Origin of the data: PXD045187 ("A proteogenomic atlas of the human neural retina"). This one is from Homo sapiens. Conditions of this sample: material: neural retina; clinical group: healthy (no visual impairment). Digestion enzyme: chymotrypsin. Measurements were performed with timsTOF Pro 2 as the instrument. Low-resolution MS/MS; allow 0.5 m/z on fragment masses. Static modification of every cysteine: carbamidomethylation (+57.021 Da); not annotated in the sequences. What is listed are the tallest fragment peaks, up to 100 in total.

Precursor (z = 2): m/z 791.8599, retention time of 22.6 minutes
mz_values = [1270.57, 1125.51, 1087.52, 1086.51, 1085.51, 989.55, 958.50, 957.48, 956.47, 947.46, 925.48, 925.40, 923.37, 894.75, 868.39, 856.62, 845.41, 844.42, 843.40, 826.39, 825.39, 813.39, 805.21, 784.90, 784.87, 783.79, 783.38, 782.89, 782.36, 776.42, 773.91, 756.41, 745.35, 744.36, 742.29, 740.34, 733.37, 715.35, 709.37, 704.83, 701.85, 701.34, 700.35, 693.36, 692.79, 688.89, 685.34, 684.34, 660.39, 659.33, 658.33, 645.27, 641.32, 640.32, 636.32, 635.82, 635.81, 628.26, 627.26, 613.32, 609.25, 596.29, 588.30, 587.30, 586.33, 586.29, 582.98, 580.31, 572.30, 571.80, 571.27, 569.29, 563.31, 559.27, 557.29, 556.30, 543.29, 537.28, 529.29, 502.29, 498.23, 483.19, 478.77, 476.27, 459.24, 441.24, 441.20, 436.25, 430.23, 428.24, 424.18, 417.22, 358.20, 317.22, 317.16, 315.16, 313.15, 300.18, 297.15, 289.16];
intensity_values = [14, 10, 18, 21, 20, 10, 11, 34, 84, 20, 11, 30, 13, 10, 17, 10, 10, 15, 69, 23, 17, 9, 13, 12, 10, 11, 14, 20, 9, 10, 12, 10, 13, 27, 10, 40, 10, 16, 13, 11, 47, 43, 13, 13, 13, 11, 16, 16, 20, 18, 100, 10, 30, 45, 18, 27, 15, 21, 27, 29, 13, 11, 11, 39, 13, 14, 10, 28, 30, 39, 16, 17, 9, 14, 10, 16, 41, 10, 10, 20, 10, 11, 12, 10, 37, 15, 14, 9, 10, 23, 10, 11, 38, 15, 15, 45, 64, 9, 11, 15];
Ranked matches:
* TGAQTQAGQIEGQMY, almost certain, 99%
Error: -2.6 ppm
Source protein: Protein TFG (TFG, Q92734)
Location: 230-244
Observed mass: 1581.705 Da
Assigned peaks:
- 313.15: y2
- 358.20: b4
- 424.18: y3-NH3
- 441.20: y3 or b5-H2O
- 459.24: b5
- 498.23: y4
- 559.27: a6
- 569.29: b6-H2O
- 587.30: b6
- 588.30: b6 13C
- 609.25: y5-H2O
- 627.26: y5
- 640.32: b7-H2O
- 658.33: b7
- 659.33: b7 13C
- 715.35: b8
- 740.34: y6
- 782.89: parent-H2O(2+)
- 825.39: b9-H2O
- 826.39: b9-NH3
- 843.40: b9
- 844.42: b9 13C
- 868.39: y7
- 925.40: y8
- 956.47: b10
- 957.48: b10 13C
- 1085.51: b11
- 1125.51: b12-NH3
- 1270.57: b13